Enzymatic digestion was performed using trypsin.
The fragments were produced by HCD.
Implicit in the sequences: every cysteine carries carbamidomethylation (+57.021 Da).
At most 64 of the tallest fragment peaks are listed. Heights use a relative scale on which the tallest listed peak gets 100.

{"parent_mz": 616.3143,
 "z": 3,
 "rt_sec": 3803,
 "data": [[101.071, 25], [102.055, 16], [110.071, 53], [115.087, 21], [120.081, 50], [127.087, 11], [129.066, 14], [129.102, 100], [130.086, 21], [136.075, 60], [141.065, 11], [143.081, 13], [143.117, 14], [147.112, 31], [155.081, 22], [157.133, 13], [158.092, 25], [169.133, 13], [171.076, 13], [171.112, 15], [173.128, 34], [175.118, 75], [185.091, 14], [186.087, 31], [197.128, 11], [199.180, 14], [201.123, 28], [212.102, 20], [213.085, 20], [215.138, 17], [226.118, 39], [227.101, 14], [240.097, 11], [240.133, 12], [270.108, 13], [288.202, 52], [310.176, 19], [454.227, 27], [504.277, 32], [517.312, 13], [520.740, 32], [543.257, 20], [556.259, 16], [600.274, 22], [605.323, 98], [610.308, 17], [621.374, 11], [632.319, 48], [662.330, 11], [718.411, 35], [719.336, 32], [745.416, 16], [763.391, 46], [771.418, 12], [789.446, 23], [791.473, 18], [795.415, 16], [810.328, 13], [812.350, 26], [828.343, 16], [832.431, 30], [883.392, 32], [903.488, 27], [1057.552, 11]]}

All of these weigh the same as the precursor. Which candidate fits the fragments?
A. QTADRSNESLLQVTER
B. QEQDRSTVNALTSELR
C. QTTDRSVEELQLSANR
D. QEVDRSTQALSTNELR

Option B. Totals of matched b and y ions: 3 for A, 8 for B, 1 for C and 5 for D.

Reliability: confident
What each peak is: 175.118 is y1 +R | 288.202 is y2 +L | 504.277 is y4 +SE | 605.323 is y5 +T | 718.411 is y6 +L | 789.446 is y7 +A | 903.488 is y8 +N | 795.415 is y14++ | 158.092 is y1-NH3 | 240.097 is b2-H2O | 828.343 is b7-NH3 | 520.740 is b9-H2O++ | 556.259 is b10-H2O++ | 101.071 is a1 | 610.308 is precursor-H2O+++ | 102.055 is immonium E
Apparently also in the isolation window: KLLEHVAPQLSPSCLR (3+), giving 621.374 is b5 | 632.319 is y5 | 791.473 is b7 | 832.431 is y7